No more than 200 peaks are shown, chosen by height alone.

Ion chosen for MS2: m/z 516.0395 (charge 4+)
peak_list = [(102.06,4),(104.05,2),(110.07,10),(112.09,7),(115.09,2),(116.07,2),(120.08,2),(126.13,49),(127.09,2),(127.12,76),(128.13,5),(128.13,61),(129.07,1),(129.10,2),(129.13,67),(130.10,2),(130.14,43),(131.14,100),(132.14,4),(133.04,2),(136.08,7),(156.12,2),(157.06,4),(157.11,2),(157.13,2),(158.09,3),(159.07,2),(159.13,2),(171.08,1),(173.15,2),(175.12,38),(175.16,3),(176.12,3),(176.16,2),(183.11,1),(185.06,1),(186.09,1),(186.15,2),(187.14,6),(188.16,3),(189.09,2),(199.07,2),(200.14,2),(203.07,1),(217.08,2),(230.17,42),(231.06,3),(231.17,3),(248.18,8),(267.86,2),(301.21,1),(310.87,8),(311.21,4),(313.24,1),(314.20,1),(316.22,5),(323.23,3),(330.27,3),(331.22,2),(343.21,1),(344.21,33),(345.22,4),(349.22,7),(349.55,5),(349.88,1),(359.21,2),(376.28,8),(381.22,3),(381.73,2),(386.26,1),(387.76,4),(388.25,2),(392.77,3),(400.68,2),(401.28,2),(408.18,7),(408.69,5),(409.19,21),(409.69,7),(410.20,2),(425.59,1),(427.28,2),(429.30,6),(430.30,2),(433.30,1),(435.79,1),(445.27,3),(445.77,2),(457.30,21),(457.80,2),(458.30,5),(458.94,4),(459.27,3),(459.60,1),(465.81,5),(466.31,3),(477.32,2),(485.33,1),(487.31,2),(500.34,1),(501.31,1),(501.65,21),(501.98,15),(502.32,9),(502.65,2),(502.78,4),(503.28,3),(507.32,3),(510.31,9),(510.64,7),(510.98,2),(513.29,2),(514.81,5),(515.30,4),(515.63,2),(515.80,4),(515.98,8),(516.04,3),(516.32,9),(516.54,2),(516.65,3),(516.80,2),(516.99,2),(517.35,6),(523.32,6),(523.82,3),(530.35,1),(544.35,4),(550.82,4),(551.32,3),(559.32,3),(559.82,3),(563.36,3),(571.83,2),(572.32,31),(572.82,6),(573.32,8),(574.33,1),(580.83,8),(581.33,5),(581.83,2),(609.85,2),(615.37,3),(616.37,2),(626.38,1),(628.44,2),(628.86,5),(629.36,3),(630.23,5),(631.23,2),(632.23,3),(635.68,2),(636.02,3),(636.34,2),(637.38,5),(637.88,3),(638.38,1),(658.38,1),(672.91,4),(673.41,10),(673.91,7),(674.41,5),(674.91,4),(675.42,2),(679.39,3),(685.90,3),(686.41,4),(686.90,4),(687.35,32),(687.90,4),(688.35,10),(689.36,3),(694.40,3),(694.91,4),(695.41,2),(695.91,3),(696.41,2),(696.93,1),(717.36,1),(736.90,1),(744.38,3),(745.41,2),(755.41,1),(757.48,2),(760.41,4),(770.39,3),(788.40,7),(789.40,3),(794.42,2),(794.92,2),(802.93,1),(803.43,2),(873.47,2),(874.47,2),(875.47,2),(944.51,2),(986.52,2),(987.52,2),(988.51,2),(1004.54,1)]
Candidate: (tmt)-NLDDTIDDEK(tmt)LRR (0.99)
Formula: C81[13C]8H151N23[15N]2O30 | Theoretical neutral mass: 2060.1268 Da | Share of listed intensity explained: 65% | Species: Mus musculus
What each peak is:
mz,ion
175.12,y(1)
331.22,y(2)
401.28,y(4)(2+)
267.86,y(4)(3+)
465.81,y(5)(2+)
310.87,y(5)(3+)
523.32,y(6)(2+)
349.22,y(6)(3+)
580.83,y(7)(2+)
637.38,y(8)(2+)
458.94,y(9)(3+)
745.41,y(10)(2+)
802.93,y(11)(2+)
344.21,b(1)
457.30,b(2)
572.32,b(3)
687.35,b(4)
788.40,b(5)
157.11,y(1)-18
158.09,y(1)-17
314.20,y(2)-17
427.28,y(3)-17
392.77,y(4)-17(2+)
571.83,y(7)-18(2+)
628.86,y(8)-17(2+)
679.39,y(9)-17(2+)
736.90,y(10)-17(2+)
794.42,y(11)-17(2+)
770.39,b(5)-18
316.22,a(1)
429.30,a(2)
760.41,a(5)
516.04,precursor(4+)
189.09,internal DT-28
199.07,internal DT-18
203.07,internal DD-28
217.08,internal DT
231.06,internal DD
487.31,internal EK(tmt)
717.36,internal DDEK(tmt)
102.06,Imm-E
112.09,Imm-R-17
230.17,tag ion
126.13,tag reporter
127.12,tag reporter
128.13,tag reporter
128.13,tag reporter
129.13,tag reporter
130.14,tag reporter
131.14,tag reporter
132.14,tag reporter 13C
176.12,y(1) 13C
231.17,tag ion 13C
311.21,y(5)(3+) 13C
345.22,b(1) 13C
349.55,y(6)(3+) 13C
349.88,y(6)(3+) 13C2
430.30,a(2) 13C
458.30,b(2) 13C
459.27,y(9)(3+) 13C
459.60,y(9)(3+) 13C2
466.31,y(5)(2+) 13C
523.82,y(6)(2+) 13C
573.32,b(3) 13C
574.33,b(3) 13C2
581.33,y(7)(2+) 13C
581.83,y(7)(2+) 13C2
629.36,y(8)-17(2+) 13C
637.88,y(8)(2+) 13C
638.38,y(8)(2+) 13C2
688.35,b(4) 13C
689.36,b(4) 13C2
789.40,b(5) 13C
794.92,y(11)-17(2+) 13C
803.43,y(11)(2+) 13C

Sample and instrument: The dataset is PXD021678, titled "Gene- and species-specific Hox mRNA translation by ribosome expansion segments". The material is from Mus musculus. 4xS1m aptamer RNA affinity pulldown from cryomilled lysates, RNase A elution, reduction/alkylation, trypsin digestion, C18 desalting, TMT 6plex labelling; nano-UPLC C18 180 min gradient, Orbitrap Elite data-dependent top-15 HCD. Sample details: strain: C3H/10T1/2; material: cell lysate; extract: 4xS1m aptamer RNA pulldown, RNase A eluate. Enzyme: trypsin. Spectra were acquired by HCD fragmentation; the instrument was LTQ Orbitrap Elite.